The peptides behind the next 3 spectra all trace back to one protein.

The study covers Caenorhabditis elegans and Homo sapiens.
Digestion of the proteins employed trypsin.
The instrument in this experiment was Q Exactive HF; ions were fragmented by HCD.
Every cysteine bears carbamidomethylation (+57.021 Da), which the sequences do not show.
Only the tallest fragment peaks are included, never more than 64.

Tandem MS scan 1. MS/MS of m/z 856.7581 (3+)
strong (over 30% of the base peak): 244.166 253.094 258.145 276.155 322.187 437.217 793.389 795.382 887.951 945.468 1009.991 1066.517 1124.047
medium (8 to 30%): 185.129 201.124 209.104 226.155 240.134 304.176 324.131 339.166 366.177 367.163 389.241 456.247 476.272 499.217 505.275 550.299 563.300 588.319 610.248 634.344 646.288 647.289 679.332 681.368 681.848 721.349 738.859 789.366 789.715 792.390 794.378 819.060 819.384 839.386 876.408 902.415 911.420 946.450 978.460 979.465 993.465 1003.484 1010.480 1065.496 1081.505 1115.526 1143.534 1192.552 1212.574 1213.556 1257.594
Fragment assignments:
276.155  y2+ +EK
389.241  y3+ +L
476.272  y4+ +S
563.300  y5+ +S
634.344  y6+ +A
588.319  y11++
681.368  y13++ +AD
738.859  y14++ +D
887.951  y17++ +AQV
945.468  y18++ +D
1009.991  y19++ +E
1066.517  y20++ +L
1124.047  y21++ +D
1192.552  y22++ +H
795.382  y22+++
819.060  y23+++ +A
185.129  b2+ +LA
322.187  b3+ +H
437.217  b4+ +D
550.299  b5+ +L
679.332  b6+ +E
794.378  b7+ +D
993.465  b9+ +AQ
911.420  b17++
1003.484  b19++ +IA
258.145  y2-H2O+
1115.526  y21-NH3++
304.176  b3-H2O+
902.415  b17-H2O++
1081.505  b21-H2O++
201.124  internal SI
209.104  internal AH
253.094  internal HD
324.131  internal AHD
366.177  internal HDL
Ranking:
* LAHDLEDAQVDADRANSIASSLEK: confident, 99%

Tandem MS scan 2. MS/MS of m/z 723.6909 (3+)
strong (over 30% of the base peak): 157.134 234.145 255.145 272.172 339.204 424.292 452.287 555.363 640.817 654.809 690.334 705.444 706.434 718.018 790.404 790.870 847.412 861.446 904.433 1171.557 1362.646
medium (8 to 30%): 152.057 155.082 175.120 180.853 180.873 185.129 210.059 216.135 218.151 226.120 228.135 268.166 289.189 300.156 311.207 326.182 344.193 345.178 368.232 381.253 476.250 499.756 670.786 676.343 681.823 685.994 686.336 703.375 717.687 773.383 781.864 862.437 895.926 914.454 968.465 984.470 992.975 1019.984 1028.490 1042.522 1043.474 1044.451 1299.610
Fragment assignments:
234.145  y2+ +SK
476.250  y4+ +NQ
703.375  y6+ +NL
790.404  y7+ +S
861.446  y8+ +A
499.756  y9++ +H
992.975  y17++
1028.490  y18++ +A
685.994  y18+++
185.129  b2+ +LA
300.156  b3+ +D
914.454  b8+
1042.522  b9+ +Q
1171.557  b10+ +E
654.809  b11++ +H
690.334  b12++ +A
790.870  b14++ +SN
847.412  b15++ +L
904.433  b16++ +N
968.465  b17++ +Q
216.135  y2-H2O+
344.193  y3-H2O+
345.178  y3-NH3+
773.383  y7-NH3+
1019.984  y18-NH3++
681.823  b12-NH3++
781.864  b14-H2O++
895.926  b16-NH3++
157.134  a2+
717.687  p-H2O+++
718.018  p-NH3+++
228.135  internal NL
Ranking:
* LADELRSEQEHASNLNQSK: confident, 99%

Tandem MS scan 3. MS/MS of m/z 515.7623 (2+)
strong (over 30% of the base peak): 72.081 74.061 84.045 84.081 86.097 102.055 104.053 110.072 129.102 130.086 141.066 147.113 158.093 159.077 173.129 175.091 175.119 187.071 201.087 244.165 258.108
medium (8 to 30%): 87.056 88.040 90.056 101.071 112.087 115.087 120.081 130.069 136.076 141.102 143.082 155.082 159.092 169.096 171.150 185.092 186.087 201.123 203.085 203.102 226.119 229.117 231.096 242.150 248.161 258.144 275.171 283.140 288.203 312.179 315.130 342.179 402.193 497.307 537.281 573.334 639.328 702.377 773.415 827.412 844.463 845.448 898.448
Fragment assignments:
147.113  y1+ +K
275.171  y2+ +Q
573.334  y5+ +NAL
702.377  y6+ +E
773.415  y7+ +A
187.071  b2+ +AD
258.108  b3+ +A
129.102  y1-H2O+
130.086  y1-NH3+
258.144  y2-NH3+
159.077  a2+
315.130  internal AEN
84.045  imm. E-H2O
84.081  imm. K-NH3
86.097  imm. L/I
87.056  imm. N
88.040  imm. D
101.071  imm. Q
102.055  imm. E
Ranking:
* ADAAENALQK: confident, 99%

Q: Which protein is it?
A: MYOsin heavy chain structural genes (myo-5, Q21000, Caenorhabditis elegans).